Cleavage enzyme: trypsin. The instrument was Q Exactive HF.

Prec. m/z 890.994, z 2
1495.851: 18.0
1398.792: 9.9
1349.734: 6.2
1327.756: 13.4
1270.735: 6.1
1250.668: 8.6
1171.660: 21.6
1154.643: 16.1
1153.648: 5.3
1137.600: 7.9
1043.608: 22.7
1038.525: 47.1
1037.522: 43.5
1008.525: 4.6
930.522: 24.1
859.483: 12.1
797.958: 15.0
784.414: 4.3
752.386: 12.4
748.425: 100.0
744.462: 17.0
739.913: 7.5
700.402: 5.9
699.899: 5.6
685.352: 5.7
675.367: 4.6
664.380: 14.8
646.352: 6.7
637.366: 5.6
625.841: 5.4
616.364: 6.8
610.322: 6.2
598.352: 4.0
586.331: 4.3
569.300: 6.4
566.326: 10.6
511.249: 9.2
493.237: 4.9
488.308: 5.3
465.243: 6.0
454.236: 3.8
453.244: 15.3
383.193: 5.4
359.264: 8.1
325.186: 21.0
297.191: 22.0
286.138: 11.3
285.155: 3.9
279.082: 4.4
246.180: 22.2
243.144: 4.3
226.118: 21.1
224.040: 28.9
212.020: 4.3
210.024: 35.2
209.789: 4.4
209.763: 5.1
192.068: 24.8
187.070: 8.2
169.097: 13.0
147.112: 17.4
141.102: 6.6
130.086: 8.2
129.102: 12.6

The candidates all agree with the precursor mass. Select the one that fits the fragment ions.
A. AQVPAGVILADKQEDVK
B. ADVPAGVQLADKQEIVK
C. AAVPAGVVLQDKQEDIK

Answer B: ADVPAGVQLADKQEIVK.

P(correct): 99%
Annotated peaks:
129.10 y1-H2O
130.09 y1-NH3
141.10 PA-CO internal
147.11 y1
169.10 PA internal
187.07 b2
226.12 PAG internal
246.18 y2
285.16 GVQ internal
286.14 b3
325.19 VPAG internal
359.26 y3
383.19 b4
453.24 PAGVQ internal
488.31 y4
493.24 b6-H2O
511.25 b6
566.33 PAGVQL internal
586.33 y10++
598.35 y5-H2O
610.32 b7
616.36 y5
664.38 y12++
699.90 y13++
700.40 y13++ isotope
739.91 y14-NH3++
744.46 y6
748.43 y14++
797.96 y15++
859.48 y7
930.52 y8
1037.52 b11
1038.53 b11 isotope
1043.61 y9
1153.65 y10-H2O
1154.64 y10-NH3
1171.66 y10
1270.74 y11
1327.76 y12
1398.79 y13
1495.85 y14